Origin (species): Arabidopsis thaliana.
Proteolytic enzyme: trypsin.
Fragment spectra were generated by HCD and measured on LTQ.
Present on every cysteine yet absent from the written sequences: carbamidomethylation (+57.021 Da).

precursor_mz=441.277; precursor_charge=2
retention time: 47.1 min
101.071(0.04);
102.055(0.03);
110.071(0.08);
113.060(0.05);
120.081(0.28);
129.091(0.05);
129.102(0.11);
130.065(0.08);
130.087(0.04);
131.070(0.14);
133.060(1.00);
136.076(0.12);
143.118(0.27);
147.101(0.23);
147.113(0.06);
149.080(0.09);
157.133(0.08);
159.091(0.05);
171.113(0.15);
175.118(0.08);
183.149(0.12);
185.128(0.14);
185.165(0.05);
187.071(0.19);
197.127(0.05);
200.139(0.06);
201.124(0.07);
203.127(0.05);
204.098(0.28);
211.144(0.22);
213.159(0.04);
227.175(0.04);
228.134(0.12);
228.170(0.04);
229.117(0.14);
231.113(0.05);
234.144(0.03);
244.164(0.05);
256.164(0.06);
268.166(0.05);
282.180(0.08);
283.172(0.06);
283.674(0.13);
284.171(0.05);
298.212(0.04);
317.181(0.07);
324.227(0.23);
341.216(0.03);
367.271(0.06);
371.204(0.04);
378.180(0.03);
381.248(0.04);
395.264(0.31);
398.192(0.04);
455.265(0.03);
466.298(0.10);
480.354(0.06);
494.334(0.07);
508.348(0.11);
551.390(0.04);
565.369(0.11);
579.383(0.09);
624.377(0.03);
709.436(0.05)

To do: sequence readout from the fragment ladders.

In neutral form, the 2+ precursor at m/z 441.277 has a mass of 880.539 Da.

Reading from the C-terminal end, the y series starts at water plus a proton (19.018):
y1 133.060: +114.042 = N
y2 204.098: +71.038 = A
y3 317.181: +113.083 = L/I
Intact peptide (MH+) less the final y ion: 564.37 = an unassigned stretch

b series from the N-terminal end, starting value H+ (1.007):
b2 171.113: +170.106 = perhaps A + V, or G + L/I (order unknown)
b3 268.166: +97.053 = P
b4 381.248: +113.082 = L/I
b5 494.334: +113.086 = L/I
b6 565.369: +71.035 = A
Final b -> MH+ less water: 298.17 = an unassigned stretch

Sequence with mass gaps: (170.106 Da)PLLALAN. L = Leu or Ile.

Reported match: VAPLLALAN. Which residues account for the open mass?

VA weighs 170.106, for the gap of 170.106.
Calculated mass 880.538 Da; observed 880.539 Da.

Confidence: confident, 99%
Annotation: y1 133.060, a2 143.118, b2 171.113, y2-NH3 187.071, y2 204.098, internal ALA 256.164, b3 268.166, internal APL 282.180, internal LLA 298.212, y3 317.181, internal PLL 324.227, b4 381.248, internal APLL 395.264, b5 494.334, internal PLLAL 508.348, b6 565.369, internal PLLALA 579.383